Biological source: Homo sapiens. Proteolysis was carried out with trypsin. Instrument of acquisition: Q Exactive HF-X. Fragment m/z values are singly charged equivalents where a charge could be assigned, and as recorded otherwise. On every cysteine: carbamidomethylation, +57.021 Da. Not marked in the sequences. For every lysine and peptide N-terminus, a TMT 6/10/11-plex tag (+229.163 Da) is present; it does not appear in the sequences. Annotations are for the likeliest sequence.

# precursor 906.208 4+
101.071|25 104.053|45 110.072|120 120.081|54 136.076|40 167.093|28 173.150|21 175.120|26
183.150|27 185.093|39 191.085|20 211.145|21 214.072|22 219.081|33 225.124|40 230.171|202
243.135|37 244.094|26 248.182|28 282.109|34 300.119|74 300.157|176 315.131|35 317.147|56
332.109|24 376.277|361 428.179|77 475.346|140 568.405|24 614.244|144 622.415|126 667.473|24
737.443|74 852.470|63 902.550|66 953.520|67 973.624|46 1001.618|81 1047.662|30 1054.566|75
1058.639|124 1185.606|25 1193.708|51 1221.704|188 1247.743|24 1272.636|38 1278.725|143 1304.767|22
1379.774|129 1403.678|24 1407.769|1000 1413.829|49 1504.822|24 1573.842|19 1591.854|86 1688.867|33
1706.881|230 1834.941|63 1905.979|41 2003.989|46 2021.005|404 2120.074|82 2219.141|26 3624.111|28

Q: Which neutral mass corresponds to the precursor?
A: First m/z − 1.00728, then × 4: 3620.803 Da.

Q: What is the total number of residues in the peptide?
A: 28 residues long.

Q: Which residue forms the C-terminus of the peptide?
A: Residue: lysine (K).

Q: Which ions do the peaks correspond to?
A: 376.277 (y1 +K), 475.346 (y2 +V), 622.415 (y3 +F), 737.443 (y4 +D), 852.470 (y5 +D), 953.520 (y6 +T), 1054.566 (y7 +T), 1185.606 (y8 +M), 1272.636 (y9 +S), 1403.678 (y10 +M), 902.550 (b5), 1001.618 (b6 +V), 1058.639 (b7 +G), 1221.704 (b8 +Y), 1278.725 (b9 +G), 1407.769 (b10 +E), 1504.822 (b11 +P), 1591.854 (b12 +S), 1706.881 (b13 +D), 1834.941 (b14 +Q), 1905.979 (b15 +A), 2021.005 (b16 +D), 2120.074 (b17 +V), 2219.141 (b18 +V), 1573.842 (b12-H2O), 1688.867 (b13-H2O), 2003.989 (b16-NH3), 973.624 (a6), 1193.708 (a8), 1379.774 (a10), 185.093 (int PS), 191.085 (int MS-CO), 219.081 (int MS), 244.094 (int DQ), 282.109 (int PSD-H2O), 300.119 (int PSD), 315.131 (int DQA), 332.109 (int TDD), 428.179 (int PSDQ), 614.244 (int PSDQAD), 101.071 (immonium Q), 104.053 (immonium M), 120.081 (immonium F), 136.076 (immonium Y), 230.171 (whole tag)

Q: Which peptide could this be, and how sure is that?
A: SKGGNVGYGEPSDQADVVMSMTTDDFVK
Estimated confidence: 0.99
Lower-ranked matches: n/a

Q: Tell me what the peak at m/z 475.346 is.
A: That's y2 at m/z 475.346, in other words the last 2 residues (VK), charge 1+.

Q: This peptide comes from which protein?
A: Hydroxysteroid dehydrogenase-like protein 2 (HSDL2, Q6YN16), residues 351 to 378.

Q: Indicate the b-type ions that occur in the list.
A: b5, b6, b7, b8, b9, b10, b11, b12, b13, b14, b15, b16, b17 and b18.